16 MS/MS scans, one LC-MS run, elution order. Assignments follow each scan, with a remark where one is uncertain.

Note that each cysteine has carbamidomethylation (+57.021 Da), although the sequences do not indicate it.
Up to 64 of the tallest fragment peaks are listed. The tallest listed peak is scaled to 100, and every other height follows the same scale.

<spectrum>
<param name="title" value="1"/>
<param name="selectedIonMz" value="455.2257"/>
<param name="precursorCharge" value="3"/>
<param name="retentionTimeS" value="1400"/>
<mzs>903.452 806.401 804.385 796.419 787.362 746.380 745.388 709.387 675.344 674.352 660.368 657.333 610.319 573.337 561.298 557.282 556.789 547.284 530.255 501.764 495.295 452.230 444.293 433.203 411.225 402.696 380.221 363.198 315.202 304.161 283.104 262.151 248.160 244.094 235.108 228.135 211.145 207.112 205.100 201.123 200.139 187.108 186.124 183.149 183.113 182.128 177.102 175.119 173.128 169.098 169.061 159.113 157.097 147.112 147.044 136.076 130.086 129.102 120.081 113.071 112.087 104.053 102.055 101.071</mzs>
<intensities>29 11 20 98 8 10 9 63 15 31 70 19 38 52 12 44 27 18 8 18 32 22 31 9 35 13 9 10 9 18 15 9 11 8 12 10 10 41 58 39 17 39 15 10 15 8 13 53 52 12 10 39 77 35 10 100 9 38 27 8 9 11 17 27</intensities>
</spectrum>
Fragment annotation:
mz,ion
101.071,imm. Q
102.055,imm. E
104.053,imm. M
112.087,imm. R-NH3
175.119,y1
205.100,a2
304.161,y2
402.696,y6²⁺
433.203,y3
452.230,y7²⁺
501.764,y8²⁺
530.255,b9²⁺
556.789,y9-H2O²⁺
557.282,y9-NH3²⁺
561.298,y4
787.362,y6-NH3
804.385,y6
903.452,y7
Top candidate: TMQVVNEKEER isolated at M+1 (probable, 85%); or TMQ[Deamidated]VVNEKEER (outside chance, 5%)
A deamidated peptide is hard to tell from a heavier isotope of the unmodified one.
Monoisotopic mass: 1361.6609 Da | Matched intensity: 24% | Bonds covered: 7 of 10

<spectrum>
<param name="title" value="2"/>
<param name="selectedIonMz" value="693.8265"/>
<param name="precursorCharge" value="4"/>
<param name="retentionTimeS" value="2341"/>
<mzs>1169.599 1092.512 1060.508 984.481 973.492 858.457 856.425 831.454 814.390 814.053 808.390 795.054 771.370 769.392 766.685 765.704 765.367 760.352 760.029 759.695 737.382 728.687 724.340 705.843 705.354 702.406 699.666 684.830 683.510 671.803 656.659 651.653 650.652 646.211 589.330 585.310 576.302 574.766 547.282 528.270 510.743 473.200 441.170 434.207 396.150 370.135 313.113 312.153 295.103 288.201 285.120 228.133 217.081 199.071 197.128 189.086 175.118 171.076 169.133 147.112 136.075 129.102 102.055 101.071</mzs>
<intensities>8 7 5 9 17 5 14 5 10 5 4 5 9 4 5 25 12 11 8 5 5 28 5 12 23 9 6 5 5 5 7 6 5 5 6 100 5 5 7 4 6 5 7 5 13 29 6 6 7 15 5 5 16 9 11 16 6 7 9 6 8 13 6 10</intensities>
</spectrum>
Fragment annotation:
mz,ion
101.071,imm. Q
102.055,a1
175.118,y1
189.086,a2
199.071,b2-H2O
217.081,b2
288.201,y2
313.113,b3-H2O
370.135,b4-H2O
441.170,b5-H2O
528.270,y9²⁺
589.330,y5
656.659,y17³⁺
699.666,y18³⁺
702.406,y6
705.354,y12²⁺
728.687,y19³⁺
769.392,y13²⁺
771.370,y20³⁺
795.054,y21³⁺
814.053,y22³⁺
814.390,y22³⁺ iso1
831.454,y7
856.425,y15²⁺
984.481,y17²⁺
1092.512,y19²⁺
Top candidate: ESNGAQSEQQSSKPEQSHEITAELR isolated at M+2 (probable, 85%); or ESNGAQ[Deamidated]SEQQSSKPEQSHEITAELR isolated at M+1 (outside chance, 10%)
A deamidated peptide is hard to tell from a heavier isotope of the unmodified one.
Monoisotopic mass: 2769.2802 Da | Matched intensity: 42% | Bonds covered: 16 of 24

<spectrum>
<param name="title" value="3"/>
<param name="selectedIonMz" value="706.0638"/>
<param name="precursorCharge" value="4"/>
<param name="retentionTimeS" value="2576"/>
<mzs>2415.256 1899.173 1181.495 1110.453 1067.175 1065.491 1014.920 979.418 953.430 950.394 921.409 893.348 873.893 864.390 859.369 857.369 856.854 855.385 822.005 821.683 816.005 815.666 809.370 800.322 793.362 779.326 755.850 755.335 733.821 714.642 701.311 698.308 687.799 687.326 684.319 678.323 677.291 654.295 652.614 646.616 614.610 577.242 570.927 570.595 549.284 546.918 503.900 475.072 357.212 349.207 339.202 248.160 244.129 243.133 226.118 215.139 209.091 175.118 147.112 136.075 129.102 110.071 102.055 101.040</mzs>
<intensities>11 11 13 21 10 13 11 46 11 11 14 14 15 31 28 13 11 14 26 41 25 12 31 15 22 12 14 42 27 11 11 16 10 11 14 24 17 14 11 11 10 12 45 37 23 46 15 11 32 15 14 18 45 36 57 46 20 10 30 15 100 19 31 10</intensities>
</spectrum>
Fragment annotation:
mz,ion
102.055,imm. E
110.071,imm. H
129.102,y1-H2O
147.112,y1
215.139,int. LE-CO
226.118,b2-H2O
243.133,int. LE
244.129,b2
248.160,y2
339.202,b3-H2O
349.207,y3
357.212,b3
503.900,b13³⁺
546.918,b14³⁺
549.284,y5
570.595,b15³⁺
570.927,b15³⁺ iso1
652.614,b17³⁺
678.323,y6
701.311,p-NH3⁴⁺
714.642,b19³⁺
793.362,y7
821.683,y22³⁺
855.385,b15²⁺
859.369,y23³⁺
864.390,y8
979.418,y9
1110.453,y10
1181.495,y11
Top candidate: DKLEAASDEQREHEAMDADEAETTK isolated at M+2 (secure, 99%)
Monoisotopic mass: 2818.2199 Da | Matched intensity: 62% | Bonds covered: 13 of 24

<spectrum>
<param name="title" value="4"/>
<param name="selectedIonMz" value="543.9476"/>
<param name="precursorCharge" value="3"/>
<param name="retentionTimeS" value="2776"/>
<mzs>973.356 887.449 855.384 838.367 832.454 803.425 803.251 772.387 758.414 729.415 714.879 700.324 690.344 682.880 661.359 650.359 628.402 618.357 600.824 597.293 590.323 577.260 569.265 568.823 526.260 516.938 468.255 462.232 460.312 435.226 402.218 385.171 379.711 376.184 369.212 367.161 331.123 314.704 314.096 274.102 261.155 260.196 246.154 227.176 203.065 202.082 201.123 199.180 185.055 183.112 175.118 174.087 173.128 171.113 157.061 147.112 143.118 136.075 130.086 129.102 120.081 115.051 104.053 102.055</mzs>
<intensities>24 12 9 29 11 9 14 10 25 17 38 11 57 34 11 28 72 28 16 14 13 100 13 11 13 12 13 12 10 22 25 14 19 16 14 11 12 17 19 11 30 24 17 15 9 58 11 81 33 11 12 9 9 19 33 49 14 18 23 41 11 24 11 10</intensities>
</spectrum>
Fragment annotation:
mz,ion
102.055,imm. E
104.053,imm. M
129.102,y1-H2O
130.086,y1-NH3
147.112,y1
173.128,int. SL-CO
174.087,a2
183.112,int. SL-H2O
185.055,b2-NH3
199.180,int. LI-CO
201.123,int. SL
202.082,b2
227.176,int. LI
260.196,y2
314.096,b3-NH3
314.704,y6²⁺
331.123,b3
369.212,int. PASL
379.711,y7-NH3²⁺
460.312,y4
468.255,int. VRPN[Deamidated]
568.823,y11-CH4SO²⁺
569.265,b5-NH3
600.824,y11²⁺
618.357,y12-CH4SO²⁺
628.402,y6
650.359,y12²⁺
682.880,y13-CH4SO²⁺
714.879,y13²⁺
758.414,y7-NH3
832.454,y8
838.367,b8-NH3
855.384,b8
Top candidate: SNEVRPN[Deamidated]GM[Oxidation]PASLIK (probable, 95%)
Monoisotopic mass: 1628.8192 Da | Mass error: +1.1 ppm | Matched intensity: 57% | Bonds covered: 9 of 14

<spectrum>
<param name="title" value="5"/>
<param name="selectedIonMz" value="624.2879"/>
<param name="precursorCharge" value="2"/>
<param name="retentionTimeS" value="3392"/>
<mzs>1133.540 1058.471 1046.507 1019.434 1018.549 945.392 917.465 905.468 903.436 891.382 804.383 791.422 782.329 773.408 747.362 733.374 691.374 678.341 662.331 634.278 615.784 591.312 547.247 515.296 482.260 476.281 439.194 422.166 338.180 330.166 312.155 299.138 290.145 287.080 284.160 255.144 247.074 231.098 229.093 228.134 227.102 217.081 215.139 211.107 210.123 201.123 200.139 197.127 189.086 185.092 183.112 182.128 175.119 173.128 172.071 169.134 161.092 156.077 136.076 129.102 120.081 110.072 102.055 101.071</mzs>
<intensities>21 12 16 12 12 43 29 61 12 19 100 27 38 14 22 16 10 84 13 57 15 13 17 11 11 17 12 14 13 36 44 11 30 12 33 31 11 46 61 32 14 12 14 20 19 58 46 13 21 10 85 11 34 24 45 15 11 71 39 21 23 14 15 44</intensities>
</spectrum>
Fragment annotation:
mz,ion
102.055,imm. E
120.081,imm. F
136.076,imm. Y
161.092,a2
175.119,y1
189.086,b2
284.160,b3-H2O
782.329,y6
945.392,y7
1058.471,y8
Top candidate: TSLYSDEEFR isolated at M+1 (favoured, 75%)

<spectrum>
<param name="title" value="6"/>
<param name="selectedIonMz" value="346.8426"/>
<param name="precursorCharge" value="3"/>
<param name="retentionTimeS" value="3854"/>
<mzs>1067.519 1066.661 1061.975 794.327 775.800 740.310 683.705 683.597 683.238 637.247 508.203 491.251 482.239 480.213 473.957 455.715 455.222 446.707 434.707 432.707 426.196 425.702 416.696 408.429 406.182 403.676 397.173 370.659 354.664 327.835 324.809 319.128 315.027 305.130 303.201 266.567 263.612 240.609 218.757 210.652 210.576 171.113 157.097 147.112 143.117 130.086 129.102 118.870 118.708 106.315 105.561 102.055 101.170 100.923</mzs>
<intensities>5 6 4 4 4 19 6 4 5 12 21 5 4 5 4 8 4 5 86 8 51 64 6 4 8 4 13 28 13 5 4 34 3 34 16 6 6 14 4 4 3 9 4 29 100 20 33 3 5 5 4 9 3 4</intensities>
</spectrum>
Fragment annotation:
mz,ion
102.055,imm. E
129.102,y1-H2O
130.086,y1-NH3
143.117,a2
147.112,y1
157.097,int. VG
171.113,b2
303.201,y3
327.835,y9³⁺
425.702,y8-H2O²⁺
426.196,y8-NH3²⁺
434.707,y8²⁺
480.213,a5
482.239,y9-H2O²⁺
491.251,y9²⁺
508.203,b5
637.247,b6
Top candidate: GLGLEEVGVK with a calcium ion in place of two protons (+37.947 Da); the site is not settled (probable, 90%)

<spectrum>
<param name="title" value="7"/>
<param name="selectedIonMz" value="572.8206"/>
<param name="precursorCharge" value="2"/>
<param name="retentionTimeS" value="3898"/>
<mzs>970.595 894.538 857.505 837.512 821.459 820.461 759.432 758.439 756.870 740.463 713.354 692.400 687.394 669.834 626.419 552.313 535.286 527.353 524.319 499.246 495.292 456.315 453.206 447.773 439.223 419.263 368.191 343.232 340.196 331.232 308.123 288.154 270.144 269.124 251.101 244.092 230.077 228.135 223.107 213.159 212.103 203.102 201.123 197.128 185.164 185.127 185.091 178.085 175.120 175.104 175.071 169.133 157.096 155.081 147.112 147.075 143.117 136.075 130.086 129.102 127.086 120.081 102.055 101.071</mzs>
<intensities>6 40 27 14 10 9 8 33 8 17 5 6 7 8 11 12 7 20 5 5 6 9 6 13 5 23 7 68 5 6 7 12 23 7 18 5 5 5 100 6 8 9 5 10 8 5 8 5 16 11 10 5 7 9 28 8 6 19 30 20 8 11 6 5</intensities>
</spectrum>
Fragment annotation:
mz,ion
127.086,int. GP-CO
129.102,y1-H2O
130.086,y1-NH3
136.075,imm. Y
147.112,y1
155.081,int. GP
169.133,int. PV-CO
185.127,int. AI
197.128,int. PV
212.103,int. PN
223.107,a2
251.101,b2
269.124,int. GPN
308.123,b3
343.232,y3
368.191,int. GPNV
419.263,y8²⁺
447.773,y9²⁺
456.315,y4
495.292,int. PNVAI
527.353,y5
626.419,y6
740.463,y7
837.512,y8
894.538,y9
Top candidate: SYGPNVAIPVK (secure, 99%)
Monoisotopic mass: 1143.6288 Da | Mass error: -1.9 ppm | Matched intensity: 59% | Bonds covered: 8 of 10

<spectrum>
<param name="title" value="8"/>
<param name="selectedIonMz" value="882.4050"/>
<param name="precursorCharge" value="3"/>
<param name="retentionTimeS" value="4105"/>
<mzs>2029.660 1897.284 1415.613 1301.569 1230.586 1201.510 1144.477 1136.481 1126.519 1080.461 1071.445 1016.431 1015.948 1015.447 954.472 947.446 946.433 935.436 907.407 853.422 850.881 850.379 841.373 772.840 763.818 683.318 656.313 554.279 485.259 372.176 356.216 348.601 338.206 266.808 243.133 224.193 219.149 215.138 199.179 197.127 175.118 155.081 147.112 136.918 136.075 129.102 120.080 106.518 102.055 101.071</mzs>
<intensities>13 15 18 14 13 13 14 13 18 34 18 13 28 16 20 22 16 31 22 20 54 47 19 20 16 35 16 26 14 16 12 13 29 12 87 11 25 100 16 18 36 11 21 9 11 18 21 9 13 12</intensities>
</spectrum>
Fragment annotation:
mz,ion
101.071,imm. Q
102.055,a1
175.118,y1
215.138,a2
243.133,b2
338.206,b3-H2O
356.216,b3
372.176,int. LEE
485.259,b4
554.279,y5
683.318,y6
763.818,y15-NH3²⁺
841.373,y17-H2O²⁺
850.379,y17²⁺
850.881,y17²⁺ iso1
853.422,y8
935.436,y19²⁺
954.472,y9
1015.447,y20²⁺
1015.948,y20²⁺ iso1
1071.445,y21-NH3²⁺
1126.519,y11
1415.613,y14
Top candidate: EILEECGIGVQDSSGDTGIEGGQHR isolated at M+2 (secure, 99%)
Monoisotopic mass: 2642.1878 Da | Matched intensity: 61% | Bonds covered: 13 of 24

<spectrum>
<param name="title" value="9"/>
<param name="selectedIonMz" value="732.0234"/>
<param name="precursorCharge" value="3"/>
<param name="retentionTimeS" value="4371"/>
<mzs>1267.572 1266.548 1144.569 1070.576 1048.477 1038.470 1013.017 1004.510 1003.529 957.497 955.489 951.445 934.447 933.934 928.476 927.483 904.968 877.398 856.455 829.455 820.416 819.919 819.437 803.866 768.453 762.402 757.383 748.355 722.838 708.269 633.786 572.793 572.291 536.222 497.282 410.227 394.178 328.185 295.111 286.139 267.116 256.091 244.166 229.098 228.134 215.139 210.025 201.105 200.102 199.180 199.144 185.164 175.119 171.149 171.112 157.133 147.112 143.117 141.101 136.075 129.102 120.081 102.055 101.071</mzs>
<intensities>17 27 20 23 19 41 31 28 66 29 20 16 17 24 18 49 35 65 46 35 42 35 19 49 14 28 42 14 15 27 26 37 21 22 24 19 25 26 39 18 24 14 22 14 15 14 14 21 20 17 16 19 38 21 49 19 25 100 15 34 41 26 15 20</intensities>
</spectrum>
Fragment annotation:
mz,ion
101.071,imm. Q
102.055,imm. E
129.102,y1-H2O
147.112,y1
633.786,y11²⁺
757.383,b7
820.416,y7
856.455,b8
927.483,b9
951.445,y8
1038.470,y9
1266.548,y11
Top candidate: KGNQTDLVAPMSMTQIDSEK isolated at M+1 (probable, 90%)
Monoisotopic mass: 2192.0453 Da | Matched intensity: 22% | Bonds covered: 7 of 19

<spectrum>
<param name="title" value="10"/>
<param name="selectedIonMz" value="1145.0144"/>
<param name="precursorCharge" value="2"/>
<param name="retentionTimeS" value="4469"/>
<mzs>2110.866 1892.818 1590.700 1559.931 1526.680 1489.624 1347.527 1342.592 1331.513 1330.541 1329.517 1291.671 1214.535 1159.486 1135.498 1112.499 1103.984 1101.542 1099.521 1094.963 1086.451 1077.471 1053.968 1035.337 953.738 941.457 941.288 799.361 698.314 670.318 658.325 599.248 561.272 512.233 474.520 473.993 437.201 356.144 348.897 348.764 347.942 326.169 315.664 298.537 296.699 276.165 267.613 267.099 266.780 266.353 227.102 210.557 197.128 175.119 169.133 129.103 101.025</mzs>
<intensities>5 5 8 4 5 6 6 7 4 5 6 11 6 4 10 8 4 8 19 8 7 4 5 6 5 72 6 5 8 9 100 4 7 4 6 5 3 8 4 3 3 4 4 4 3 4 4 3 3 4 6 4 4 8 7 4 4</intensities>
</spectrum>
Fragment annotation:
mz,ion
169.133,a2
175.119,y1
197.128,b2
227.102,int. PE
276.165,y2
326.169,b3
356.144,int. PEE
437.201,b4-H2O
512.233,b5
561.272,y5
599.248,int. PEEGW
658.325,y6
670.318,a6
698.314,b6
799.361,b7
941.457,y8
1086.451,y19-NH3²⁺
1094.963,y19²⁺
1099.521,y10
1112.499,p-CH4SO²⁺
1135.498,p-H2O²⁺
1214.535,y11
1329.517,b12-H2O
1330.541,b12-NH3
1342.592,y12
1347.527,b12
1489.624,y13
1590.700,y14
Top candidate: VPEEGWTM[Oxidation]QDGTPWPGNNTR isolated at M+1 (probable, 90%)
Monoisotopic mass: 2286.9964 Da | Matched intensity: 73% | Bonds covered: 14 of 19

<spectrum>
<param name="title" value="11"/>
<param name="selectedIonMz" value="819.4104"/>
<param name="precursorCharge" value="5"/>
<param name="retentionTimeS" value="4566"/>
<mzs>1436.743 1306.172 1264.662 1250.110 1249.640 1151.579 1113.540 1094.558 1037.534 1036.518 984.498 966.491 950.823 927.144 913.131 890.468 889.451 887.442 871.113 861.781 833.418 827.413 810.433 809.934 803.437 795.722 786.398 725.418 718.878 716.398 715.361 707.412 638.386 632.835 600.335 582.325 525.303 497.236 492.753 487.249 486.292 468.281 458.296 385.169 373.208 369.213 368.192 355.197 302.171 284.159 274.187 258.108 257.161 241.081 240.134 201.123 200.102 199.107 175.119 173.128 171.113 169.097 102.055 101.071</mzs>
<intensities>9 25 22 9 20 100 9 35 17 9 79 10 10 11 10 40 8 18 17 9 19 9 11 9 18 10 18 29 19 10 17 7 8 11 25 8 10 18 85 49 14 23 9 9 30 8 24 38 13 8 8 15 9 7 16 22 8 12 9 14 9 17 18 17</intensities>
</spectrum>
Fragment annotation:
mz,ion
101.071,imm. Q
102.055,imm. E
169.097,b3-H2O²⁺
171.113,int. PT-CO
173.128,int. TV-CO
199.107,int. PT
201.123,int. TV
240.134,int. PAA
258.108,int. EQ
355.197,b3
369.213,int. IASP
385.169,int. PTAD
487.249,y4
492.753,y9²⁺
582.325,y5-H2O
600.335,y5
638.386,b6
707.412,b7-H2O
715.361,y6
725.418,b7
786.398,y7
795.722,b22³⁺
833.418,b23³⁺
871.113,b24³⁺
887.442,y8
927.144,b26³⁺
950.823,b27³⁺
966.491,y9-H2O
984.498,y9
1113.540,y10
1306.172,b24²⁺
Top candidate: KPEVIASPPTPAEQHDEKDTVDILPAAQ[Deamidated]EPTADLPQDK isolated at M+1 (uncertain, 45%); or KPEVIASPPTPAEQHDEKDTVDILPAAQEPTADLPQDK isolated at M+2 (outside chance, 25%); or KPEVIASPPTPAEQ[Deamidated]HDEKDTVDILPAAQEPTADLPQDK isolated at M+1 (outside chance, 20%)
A deamidated peptide is hard to tell from a heavier isotope of the unmodified one.

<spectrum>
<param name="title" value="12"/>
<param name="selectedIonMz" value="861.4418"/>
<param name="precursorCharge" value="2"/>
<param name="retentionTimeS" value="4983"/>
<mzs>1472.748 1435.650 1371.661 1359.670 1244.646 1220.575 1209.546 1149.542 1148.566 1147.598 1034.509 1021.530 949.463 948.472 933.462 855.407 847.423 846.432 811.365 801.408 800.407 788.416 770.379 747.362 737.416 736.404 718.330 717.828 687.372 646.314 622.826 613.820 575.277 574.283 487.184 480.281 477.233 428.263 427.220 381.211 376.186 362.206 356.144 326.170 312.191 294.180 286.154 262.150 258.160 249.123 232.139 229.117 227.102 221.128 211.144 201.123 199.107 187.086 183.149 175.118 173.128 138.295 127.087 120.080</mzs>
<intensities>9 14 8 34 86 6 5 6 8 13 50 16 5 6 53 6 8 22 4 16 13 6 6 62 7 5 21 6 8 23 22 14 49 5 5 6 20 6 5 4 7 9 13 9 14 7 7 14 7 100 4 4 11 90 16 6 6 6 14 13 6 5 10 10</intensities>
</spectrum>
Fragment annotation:
mz,ion
120.080,imm. F
173.128,int. VT-CO
175.118,y1
183.149,int. PL-CO
201.123,int. VT
211.144,int. PL
221.128,a2
229.117,int. ID
249.123,b2
262.150,y2
294.180,int. PLT-H2O
312.191,int. PLT
326.170,int. IDP
362.206,b3
376.186,int. FID
427.220,int. DPLT
477.233,b4
574.283,b5
575.277,y5
613.820,y12-H2O²⁺
622.826,y12²⁺
646.314,y6
687.372,b6
747.362,y7
788.416,b7
801.408,y15-H2O²⁺
846.432,y8
933.462,y9
1034.509,y10
1147.598,y11
1244.646,y12
1359.670,y13
1472.748,y14
Top candidate: TFIDPLTSVTAPSESR isolated at M+1 (secure, 99%)
Monoisotopic mass: 1719.8679 Da | Matched intensity: 77% | Bonds covered: 12 of 15

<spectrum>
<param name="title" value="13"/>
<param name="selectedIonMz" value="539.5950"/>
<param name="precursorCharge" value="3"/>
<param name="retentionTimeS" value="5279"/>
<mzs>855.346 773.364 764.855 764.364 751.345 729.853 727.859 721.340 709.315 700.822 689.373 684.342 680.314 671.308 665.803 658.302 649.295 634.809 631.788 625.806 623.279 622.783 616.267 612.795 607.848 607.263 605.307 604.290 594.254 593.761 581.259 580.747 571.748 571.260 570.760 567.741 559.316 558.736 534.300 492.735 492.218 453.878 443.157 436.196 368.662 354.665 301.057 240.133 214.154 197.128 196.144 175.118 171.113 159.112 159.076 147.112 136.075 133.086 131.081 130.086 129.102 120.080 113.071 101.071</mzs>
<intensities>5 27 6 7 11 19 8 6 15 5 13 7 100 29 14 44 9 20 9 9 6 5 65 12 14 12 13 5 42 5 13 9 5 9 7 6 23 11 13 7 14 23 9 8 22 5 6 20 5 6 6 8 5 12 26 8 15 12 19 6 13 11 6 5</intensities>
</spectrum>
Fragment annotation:
mz,ion
129.102,y1-H2O
130.086,y1-NH3
131.081,a2
136.075,imm. Y
147.112,y1
159.076,b2
240.133,b3-H2O
453.878,y12³⁺
492.218,y5
581.259,y10²⁺
605.307,y6
622.783,y11-H2O²⁺
623.279,y11-NH3²⁺
631.788,y11²⁺
671.308,y12-H2O²⁺
680.314,y12²⁺
721.340,y13-NH3²⁺
729.853,y13²⁺
764.364,y14-H2O²⁺
764.855,y14-NH3²⁺
773.364,y14²⁺
Top candidate: ASVPTIEYLLGCGAK with a calcium ion in place of two protons (+37.947 Da); the site is not settled (probable, 90%)

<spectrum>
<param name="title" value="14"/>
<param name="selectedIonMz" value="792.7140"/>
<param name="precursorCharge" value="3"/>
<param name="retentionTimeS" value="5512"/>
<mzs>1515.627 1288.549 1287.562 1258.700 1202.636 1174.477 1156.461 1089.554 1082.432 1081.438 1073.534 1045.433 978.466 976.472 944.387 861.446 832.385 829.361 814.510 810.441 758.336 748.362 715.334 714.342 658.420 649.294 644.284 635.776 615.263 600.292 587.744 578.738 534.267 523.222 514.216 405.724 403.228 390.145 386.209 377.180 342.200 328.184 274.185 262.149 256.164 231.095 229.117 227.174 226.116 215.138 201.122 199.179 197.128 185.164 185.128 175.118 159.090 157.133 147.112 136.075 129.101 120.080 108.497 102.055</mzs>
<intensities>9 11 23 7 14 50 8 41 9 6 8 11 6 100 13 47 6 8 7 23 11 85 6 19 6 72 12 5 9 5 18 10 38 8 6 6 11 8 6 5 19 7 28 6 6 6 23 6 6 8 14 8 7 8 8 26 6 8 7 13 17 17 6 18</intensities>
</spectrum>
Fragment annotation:
mz,ion
102.055,imm. E
175.118,y1
199.179,int. LL-CO
201.122,int. LD-CO
226.116,b2-NH3
227.174,int. LL
229.117,int. LD
231.095,int. TE
274.185,y2
328.184,int. DLV
342.200,int. LLD
403.228,y3
514.216,b9-H2O²⁺
523.222,b9²⁺
534.267,y4
578.738,b10-H2O²⁺
587.744,b10²⁺
615.263,b5
635.776,b11-NH3²⁺
644.284,b11²⁺
649.294,y5
714.342,b6
748.362,y6
758.336,b13²⁺
829.361,b7
861.446,y7
944.387,b8
976.472,y8
1045.433,b9
1089.554,y9
1156.461,b10-H2O
1174.477,b10
1202.636,y10
1287.562,b11
Top candidate: NKEDQVDDTELLDLVDMEVR (secure, 98%)
Monoisotopic mass: 2375.1162 Da | Mass error: +1.7 ppm | Matched intensity: 76% | Bonds covered: 15 of 19

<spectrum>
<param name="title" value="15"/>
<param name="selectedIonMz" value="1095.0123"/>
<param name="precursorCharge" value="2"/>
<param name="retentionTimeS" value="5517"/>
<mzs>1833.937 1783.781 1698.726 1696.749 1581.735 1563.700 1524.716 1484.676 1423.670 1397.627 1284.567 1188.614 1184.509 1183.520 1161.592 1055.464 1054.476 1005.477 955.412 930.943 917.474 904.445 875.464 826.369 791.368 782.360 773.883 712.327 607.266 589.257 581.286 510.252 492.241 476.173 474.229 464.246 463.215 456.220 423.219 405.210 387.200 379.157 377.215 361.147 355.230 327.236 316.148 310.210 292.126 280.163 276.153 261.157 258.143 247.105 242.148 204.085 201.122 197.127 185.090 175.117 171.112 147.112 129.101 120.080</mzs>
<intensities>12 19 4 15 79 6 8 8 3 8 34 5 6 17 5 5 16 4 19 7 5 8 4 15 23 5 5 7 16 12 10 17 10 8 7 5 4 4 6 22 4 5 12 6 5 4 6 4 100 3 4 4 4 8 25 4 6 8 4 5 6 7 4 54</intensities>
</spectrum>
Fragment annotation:
mz,ion
120.080,imm. F
129.101,y1-H2O
147.112,y1
185.090,int. PS
201.122,int. LS
258.143,y2-H2O
261.157,int. FL
276.153,y2
292.126,b3
316.148,int. LSD
377.215,a4
387.200,b4-H2O
405.210,b4
423.219,y3
463.215,int. FLSD
464.246,a5
474.229,b5-H2O
492.241,b5
510.252,y4
581.286,y5
589.257,b6-H2O
607.266,b6
712.327,y6
782.360,y14-H2O²⁺
791.368,y14²⁺
826.369,y7
955.412,y8
1005.477,b10
1054.476,y9
1183.520,y10
1284.567,y11
1484.676,y13
1581.735,y14
1696.749,y15
1783.781,y16
Top candidate: SGFLSDPSLTEVENMASFEK isolated at M+1 (secure, 99%)
Monoisotopic mass: 2187.0042 Da | Matched intensity: 76% | Bonds covered: 16 of 19

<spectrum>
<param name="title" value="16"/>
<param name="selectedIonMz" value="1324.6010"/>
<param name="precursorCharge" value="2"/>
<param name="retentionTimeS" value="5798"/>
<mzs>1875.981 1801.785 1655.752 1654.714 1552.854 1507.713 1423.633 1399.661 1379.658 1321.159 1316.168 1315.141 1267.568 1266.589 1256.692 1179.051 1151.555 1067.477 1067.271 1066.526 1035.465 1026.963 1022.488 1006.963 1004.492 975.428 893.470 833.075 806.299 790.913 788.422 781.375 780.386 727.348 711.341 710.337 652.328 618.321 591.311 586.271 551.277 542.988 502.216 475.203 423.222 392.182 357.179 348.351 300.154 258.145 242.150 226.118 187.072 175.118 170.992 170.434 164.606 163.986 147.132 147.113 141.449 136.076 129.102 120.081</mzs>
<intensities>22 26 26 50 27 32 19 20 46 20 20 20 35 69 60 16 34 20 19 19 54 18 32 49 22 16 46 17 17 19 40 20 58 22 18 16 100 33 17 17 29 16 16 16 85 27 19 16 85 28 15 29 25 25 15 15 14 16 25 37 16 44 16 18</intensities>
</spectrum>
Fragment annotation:
mz,ion
120.081,imm. F
129.102,y1-H2O
136.076,imm. Y
147.113,y1
187.072,b2
242.150,int. QL
258.145,y2-H2O
300.154,b3
357.179,int. QLD
392.182,int. LYD
423.222,y3
551.277,y4
652.328,y5
780.386,y6
893.470,y7
975.428,b9-H2O
1004.492,y8-H2O
1006.963,y16²⁺
1026.963,y17-NH3²⁺
1035.465,y17²⁺
1151.555,y9
1266.589,y10
1379.658,y11
1507.713,y12
Top candidate: DALYDGPNFM[Oxidation]QLDEELQTQFEK isolated at M+1 (secure, 98%)
Monoisotopic mass: 2646.1796 Da | Matched intensity: 52% | Bonds covered: 14 of 21

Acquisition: Taxon: Marchantia polymorpha. The study compares Marchantia polymorpha knock-down mutants of the FERONIA homolog (Mpfer-1) and the MARIS homolog (Mpmri-1) with wild-type Tak-1 and Tak-2 by transcriptomics and proteomics. It asks how these cell wall integrity components regulate defense and abscisic acid responses. Experimental condition: run type: fraction series; material: thallus with rhizoids; pooled conditions: Tak-1, Tak-2, Mpfer-1, Mpmri-1; extract: strong cation exchange fractionation; fraction: SCX fraction 6. Digestion enzyme: trypsin. Tandem mass spectra were obtained on Q Exactive Plus by means of HCD fragmentation.